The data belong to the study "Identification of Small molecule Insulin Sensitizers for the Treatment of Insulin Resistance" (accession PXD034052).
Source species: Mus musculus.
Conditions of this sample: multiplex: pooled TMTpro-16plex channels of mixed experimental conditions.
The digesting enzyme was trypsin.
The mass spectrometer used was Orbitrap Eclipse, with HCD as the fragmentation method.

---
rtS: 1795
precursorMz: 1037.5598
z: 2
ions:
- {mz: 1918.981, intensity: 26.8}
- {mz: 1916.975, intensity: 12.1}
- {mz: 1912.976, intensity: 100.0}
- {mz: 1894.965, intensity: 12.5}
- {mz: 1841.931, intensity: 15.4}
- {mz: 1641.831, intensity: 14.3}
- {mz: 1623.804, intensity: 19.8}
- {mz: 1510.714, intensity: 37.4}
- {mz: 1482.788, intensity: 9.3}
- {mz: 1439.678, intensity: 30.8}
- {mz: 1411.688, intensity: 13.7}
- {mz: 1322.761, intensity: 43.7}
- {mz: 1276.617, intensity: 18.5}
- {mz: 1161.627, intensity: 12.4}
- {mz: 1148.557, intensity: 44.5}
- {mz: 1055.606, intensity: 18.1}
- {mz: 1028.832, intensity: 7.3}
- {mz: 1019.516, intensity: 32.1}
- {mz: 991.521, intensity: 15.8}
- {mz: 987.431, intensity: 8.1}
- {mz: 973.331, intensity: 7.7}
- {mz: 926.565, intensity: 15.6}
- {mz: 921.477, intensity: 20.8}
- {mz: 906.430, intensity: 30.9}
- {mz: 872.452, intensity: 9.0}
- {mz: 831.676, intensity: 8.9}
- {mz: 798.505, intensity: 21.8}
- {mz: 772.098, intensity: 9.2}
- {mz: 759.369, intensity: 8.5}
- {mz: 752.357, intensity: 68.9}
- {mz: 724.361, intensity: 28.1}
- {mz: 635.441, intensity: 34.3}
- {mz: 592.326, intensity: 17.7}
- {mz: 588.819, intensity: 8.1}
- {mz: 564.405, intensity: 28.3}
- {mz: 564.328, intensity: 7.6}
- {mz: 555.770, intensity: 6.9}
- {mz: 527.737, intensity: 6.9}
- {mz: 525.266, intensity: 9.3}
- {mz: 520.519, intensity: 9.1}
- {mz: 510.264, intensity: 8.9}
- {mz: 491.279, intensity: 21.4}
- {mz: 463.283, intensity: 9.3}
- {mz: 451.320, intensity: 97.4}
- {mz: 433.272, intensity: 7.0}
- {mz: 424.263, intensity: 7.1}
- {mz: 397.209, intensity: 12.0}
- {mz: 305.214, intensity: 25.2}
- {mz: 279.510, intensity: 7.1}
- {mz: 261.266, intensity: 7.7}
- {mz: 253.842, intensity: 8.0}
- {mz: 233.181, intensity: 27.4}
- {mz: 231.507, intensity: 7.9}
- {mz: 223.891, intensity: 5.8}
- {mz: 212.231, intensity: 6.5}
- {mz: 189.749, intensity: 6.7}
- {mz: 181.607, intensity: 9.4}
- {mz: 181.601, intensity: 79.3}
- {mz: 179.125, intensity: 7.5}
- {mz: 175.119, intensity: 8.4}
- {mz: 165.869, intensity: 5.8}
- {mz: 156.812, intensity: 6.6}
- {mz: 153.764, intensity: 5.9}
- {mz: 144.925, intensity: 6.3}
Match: [TMTpro]-GETC[Carbamidomethyl]PGLEQYAIK[TMTpro]
Conf.: very high
Molecular formula: C79[13C]14H150N18[15N]4O28S | Intensity explained: 57% | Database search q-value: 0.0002 | Neutral mass: 2073.105 Da | Residues whose order the peaks leave open: G1-E2, P5-G6
Explained peaks: 305.214 [whole tag] | 397.209 [internal PGLE] | 451.320 [y1] | 463.283 [a2] | 491.279 [b2] | 525.266 [internal PGLEQ] | 564.328 [a3] | 564.405 [y2] | 592.326 [b3] | 635.441 [y3] | 724.361 [a4] | 752.357 [b4] | 798.505 [y4] | 906.430 [b6] | 926.565 [y5] | 991.521 [a7] | 1019.516 [b7] | 1055.606 [y6] | 1148.557 [b8] | 1276.617 [b9] | 1322.761 [y9] | 1411.688 [a10] | 1439.678 [b10] | 1482.788 [y10] | 1510.714 [b11] | 1623.804 [b12]